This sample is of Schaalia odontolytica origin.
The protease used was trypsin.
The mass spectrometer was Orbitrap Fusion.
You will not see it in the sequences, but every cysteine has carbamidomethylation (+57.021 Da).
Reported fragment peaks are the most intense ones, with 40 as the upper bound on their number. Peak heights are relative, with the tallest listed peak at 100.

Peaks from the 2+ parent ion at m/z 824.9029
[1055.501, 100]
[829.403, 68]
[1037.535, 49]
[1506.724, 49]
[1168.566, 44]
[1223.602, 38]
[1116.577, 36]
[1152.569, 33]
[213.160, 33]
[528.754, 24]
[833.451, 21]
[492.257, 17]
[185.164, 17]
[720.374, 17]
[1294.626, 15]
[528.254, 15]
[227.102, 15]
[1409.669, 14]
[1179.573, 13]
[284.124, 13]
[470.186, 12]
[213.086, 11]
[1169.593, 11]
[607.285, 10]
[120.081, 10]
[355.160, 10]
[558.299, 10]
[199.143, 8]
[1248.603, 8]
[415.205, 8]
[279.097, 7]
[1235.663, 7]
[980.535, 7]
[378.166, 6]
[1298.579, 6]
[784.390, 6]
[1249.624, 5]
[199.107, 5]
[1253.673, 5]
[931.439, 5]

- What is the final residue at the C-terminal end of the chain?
  R, arginine.

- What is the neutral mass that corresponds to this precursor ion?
  Neutral mass: 1647.791 Da; formula: (m/z − 1.00728) × 2.

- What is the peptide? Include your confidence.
  AAPDAADGFLLDGYPR 99%

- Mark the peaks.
  1037.535 (y9), 1506.724 (y14), 1223.602 (y11), 1152.569 (y10), 833.451 (y7), 492.257 (y4), 720.374 (y6), 1294.626 (y12), 1409.669 (y13), 284.124 (APD internal), 470.186 (PDAAD internal), 607.285 (y5), 120.081 (F immonium), 355.160 (b4), 980.535 (y8)

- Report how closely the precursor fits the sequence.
  The theoretical value, m/z 824.9019, yields a relative error of +1.2 ppm.

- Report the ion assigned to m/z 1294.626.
  Ion: y12. m/z: 1294.626. Corresponds to the last 12 residues (AADGFLLDGYPR), charge 1+.